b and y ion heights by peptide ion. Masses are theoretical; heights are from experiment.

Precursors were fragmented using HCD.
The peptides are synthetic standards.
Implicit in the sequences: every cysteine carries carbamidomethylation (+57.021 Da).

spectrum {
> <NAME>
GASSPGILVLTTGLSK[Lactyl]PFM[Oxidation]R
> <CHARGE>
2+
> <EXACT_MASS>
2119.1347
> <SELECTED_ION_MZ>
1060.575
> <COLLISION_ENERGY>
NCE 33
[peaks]
• peak 129.066 / 178 "b2"
• peak 175.119 / 408 "y1"
• peak 216.098 / 98 "b3"
• peak 566.276 / 747 "y4"
• peak 570.288 / 237 "b7"
• peak 683.372 / 180 "b8"
• peak 766.392 / 141 "y5"
• peak 782.441 / 109 "b9"
• peak 853.424 / 323 "y6"
• peak 966.508 / 105 "y7"
• peak 1023.529 / 634 "y8"
• peak 1124.577 / 563 "y9"
• peak 1225.625 / 845 "y10"
• peak 1338.709 / 1000 "y11"
• peak 1437.777 / 578 "y12"
• peak 1550.861 / 517 "y13"
}

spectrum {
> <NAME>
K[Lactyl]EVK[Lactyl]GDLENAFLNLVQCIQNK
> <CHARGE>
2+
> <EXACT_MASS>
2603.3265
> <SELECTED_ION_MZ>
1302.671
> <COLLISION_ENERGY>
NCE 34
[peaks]
• peak 261.156 / 239 "y2"
• peak 330.166 / 1000 "b2"
• peak 389.214 / 248 "y3"
• peak 429.234 / 824 "b3"
• peak 502.298 / 167 "y4"
}

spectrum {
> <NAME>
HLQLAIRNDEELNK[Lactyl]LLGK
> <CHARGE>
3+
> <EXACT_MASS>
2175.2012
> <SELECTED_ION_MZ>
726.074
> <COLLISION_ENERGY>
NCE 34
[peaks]
• peak 147.113 / 458 "y1"
• peak 204.134 / 716 "y2"
• peak 251.150 / 1000 "b2"
• peak 317.218 / 497 "y3"
• peak 379.209 / 97 "b3"
• peak 430.302 / 177 "y4"
• peak 492.293 / 56 "b4"
• peak 531.296 / 69 "b9²⁺"
• peak 563.330 / 56 "b5"
• peak 595.817 / 49 "b10²⁺"
• peak 630.419 / 71 "y5"
• peak 660.339 / 212 "b11²⁺"
• peak 676.414 / 24 "b6"
• peak 716.881 / 175 "b12²⁺"
• peak 744.461 / 75 "y6"
• peak 750.904 / 22 "y12²⁺"
• peak 773.902 / 411 "b13²⁺"
• peak 807.446 / 35 "y13²⁺"
• peak 842.965 / 81 "y14²⁺"
• peak 857.545 / 57 "y7"
• peak 873.960 / 429 "b14²⁺"
• peak 899.507 / 138 "y15²⁺"
• peak 930.502 / 98 "b15²⁺"
• peak 963.536 / 554 "y16²⁺"
• peak 986.588 / 32 "y8"
• peak 1020.078 / 403 "y17²⁺"
• peak 1061.585 / 47 "b9"
• peak 1115.631 / 65 "y9"
• peak 1190.628 / 26 "b10"
• peak 1319.670 / 42 "b11"
• peak 1344.701 / 30 "y11"
• peak 1432.754 / 51 "b12"
• peak 1546.797 / 131 "b13"
}

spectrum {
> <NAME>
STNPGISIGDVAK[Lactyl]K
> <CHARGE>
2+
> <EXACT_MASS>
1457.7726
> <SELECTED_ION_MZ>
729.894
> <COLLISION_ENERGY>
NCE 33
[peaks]
• peak 147.113 / 122 "y1"
• peak 189.087 / 101 "b2"
• peak 303.130 / 56 "b3"
• peak 347.229 / 274 "y2"
• peak 418.266 / 197 "y3"
• peak 457.204 / 68 "b5"
• peak 517.334 / 199 "y4"
• peak 570.288 / 41 "b6"
• peak 578.832 / 523 "y11²⁺"
• peak 632.361 / 89 "y5"
• peak 635.854 / 20 "y12²⁺"
• peak 689.383 / 604 "y6"
• peak 802.467 / 322 "y7"
• peak 889.499 / 1000 "y8"
• peak 1002.583 / 188 "y9"
• peak 1059.604 / 271 "y10"
• peak 1112.558 / 58 "b12"
• peak 1156.657 / 763 "y11"
• peak 1270.700 / 25 "y12"
}

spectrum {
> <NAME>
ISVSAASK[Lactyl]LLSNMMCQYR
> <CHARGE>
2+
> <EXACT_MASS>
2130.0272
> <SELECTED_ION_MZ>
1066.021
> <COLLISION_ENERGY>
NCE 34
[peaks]
• peak 175.119 / 1000 "y1"
• peak 201.123 / 384 "b2"
• peak 300.192 / 81 "b3"
• peak 338.182 / 322 "y2"
• peak 387.224 / 71 "b4"
• peak 458.261 / 68 "b5"
• peak 466.241 / 259 "y3"
• peak 529.298 / 111 "b6"
• peak 816.446 / 104 "b8"
• peak 929.530 / 84 "b9"
}

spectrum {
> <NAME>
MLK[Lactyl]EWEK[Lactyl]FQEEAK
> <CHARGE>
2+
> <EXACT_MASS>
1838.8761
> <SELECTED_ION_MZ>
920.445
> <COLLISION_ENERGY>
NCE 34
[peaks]
• peak 147.113 / 335 "y1"
• peak 218.150 / 306 "y2"
• peak 245.132 / 187 "b2"
• peak 347.193 / 207 "y3"
• peak 445.248 / 1000 "b3"
• peak 476.235 / 381 "y4"
• peak 476.243 / 381 "y7²⁺"
• peak 574.291 / 158 "b4"
• peak 604.294 / 321 "y5"
• peak 751.362 / 676 "y6"
• peak 889.412 / 87 "b6"
• peak 951.478 / 585 "y7"
• peak 1080.521 / 540 "y8"
• peak 1266.600 / 895 "y9"
• peak 1395.643 / 725 "y10"
• peak 1595.759 / 207 "y11"
}

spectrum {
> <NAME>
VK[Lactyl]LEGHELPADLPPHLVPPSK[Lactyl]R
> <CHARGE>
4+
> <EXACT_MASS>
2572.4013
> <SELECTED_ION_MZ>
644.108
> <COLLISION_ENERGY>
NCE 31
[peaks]
• peak 175.119 / 199 "y1"
• peak 290.180 / 10 "y7³⁺"
• peak 300.192 / 250 "b2"
• peak 328.690 / 142 "y5²⁺"
• peak 368.703 / 186 "b6²⁺"
• peak 413.276 / 39 "b3"
• peak 433.224 / 480 "b7²⁺"
• peak 458.914 / 17 "b12³⁺"
• peak 462.267 / 58 "y3"
• peak 489.766 / 176 "b8²⁺"
• peak 491.265 / 3 "b13³⁺"
• peak 500.284 / 95 "y13³⁺"
• peak 503.296 / 12 "y8²⁺"
• peak 532.635 / 158 "y14³⁺"
• peak 542.318 / 9 "b4"
• peak 551.822 / 39 "y9²⁺"
• peak 559.320 / 70 "y4"
• peak 569.302 / 48 "b15³⁺"
• peak 570.330 / 22 "y15³⁺"
• peak 573.811 / 25 "b10²⁺"
• peak 599.340 / 33 "b5"
• peak 600.348 / 354 "y10²⁺"
• peak 606.996 / 74 "b16³⁺"
• peak 631.325 / 124 "b11²⁺"
• peak 656.373 / 1000 "y5"
• peak 656.890 / 91 "y11²⁺"
• peak 678.037 / 19 "y18³⁺"
• peak 714.404 / 56 "y12²⁺"
• peak 721.052 / 38 "y19³⁺"
• peak 736.393 / 62 "b13²⁺"
• peak 736.399 / 62 "b6"
• peak 749.922 / 68 "y13²⁺"
• peak 755.441 / 180 "y6"
• peak 758.746 / 38 "y20³⁺"
• peak 798.449 / 367 "y14²⁺"
• peak 800.437 / 71 "b21³⁺"
• peak 825.452 / 24 "y21³⁺"
• peak 853.449 / 22 "b15²⁺"
• peak 854.991 / 7 "y15²⁺"
• peak 865.441 / 110 "b7"
• peak 868.525 / 170 "y7"
• peak 909.991 / 6 "b16²⁺"
• peak 919.512 / 19 "y16²⁺"
• peak 959.525 / 284 "b17²⁺"
• peak 978.525 / 114 "b8"
• peak 1005.584 / 98 "y8"
• peak 1056.578 / 10 "b19²⁺"
• peak 1102.637 / 125 "y9"
• peak 1199.690 / 73 "y10"
• peak 1374.726 / 25 "b12"
}